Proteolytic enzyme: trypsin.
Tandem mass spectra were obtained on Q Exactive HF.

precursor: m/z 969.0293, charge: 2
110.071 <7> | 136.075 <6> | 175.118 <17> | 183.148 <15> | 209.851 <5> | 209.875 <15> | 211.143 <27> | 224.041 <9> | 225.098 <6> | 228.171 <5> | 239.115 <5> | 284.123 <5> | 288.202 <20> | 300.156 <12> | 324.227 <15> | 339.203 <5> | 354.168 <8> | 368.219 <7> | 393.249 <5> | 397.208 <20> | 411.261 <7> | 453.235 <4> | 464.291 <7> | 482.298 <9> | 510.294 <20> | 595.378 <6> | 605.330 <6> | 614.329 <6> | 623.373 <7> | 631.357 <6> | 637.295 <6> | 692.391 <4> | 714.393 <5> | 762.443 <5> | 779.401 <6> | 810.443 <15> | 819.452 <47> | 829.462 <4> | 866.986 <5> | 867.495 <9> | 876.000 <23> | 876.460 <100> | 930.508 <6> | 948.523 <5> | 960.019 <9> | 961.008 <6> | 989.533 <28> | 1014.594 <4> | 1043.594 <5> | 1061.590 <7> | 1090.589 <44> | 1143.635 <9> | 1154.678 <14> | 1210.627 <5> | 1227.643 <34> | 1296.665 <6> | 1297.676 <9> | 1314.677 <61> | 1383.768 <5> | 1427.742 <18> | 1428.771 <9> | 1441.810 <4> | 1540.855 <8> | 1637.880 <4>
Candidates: {"ADLPLLSHTLPASFGELR": 0.99}
Modifications: none | Theoretical neutral mass: 1936.0418 Da | Intensity explained: 82% | Backbone bonds with an ion: 12 of 17 | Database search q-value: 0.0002 | Measured neutral mass: 1936.044 Da | Order not shown by the fragments: A1-D2, A12-E16
Explained peaks:
mz,ion
110.071,H immonium
175.118,y1
183.148,int. LP-CO
211.143,int. LP
225.098,int. SH
239.115,int. HT
288.202,y2
300.156,b3
324.227,int. LPL
397.208,b4
411.261,int. PLLS
482.298,a5
510.294,b5
595.378,a6
605.330,y11-H2O^2+
614.329,y11^2+
623.373,b6
692.391,b7-H2O
714.393,y13^2+
779.401,y7
810.443,y15-H2O^2+
819.452,y15^2+
829.462,b8-H2O
866.986,y16-H2O^2+
867.495,y16-NH3^2+
876.000,y16^2+
876.460,y8
930.508,b9-H2O
948.523,b9
960.019,prec-H2O^2+
989.533,y9
1043.594,b10-H2O
1061.590,b10
1090.589,y10
1210.627,y11-NH3
1227.643,y11
1296.665,y12-H2O
1297.676,y12-NH3
1314.677,y12
1427.742,y13
1540.855,y14
1637.880,y15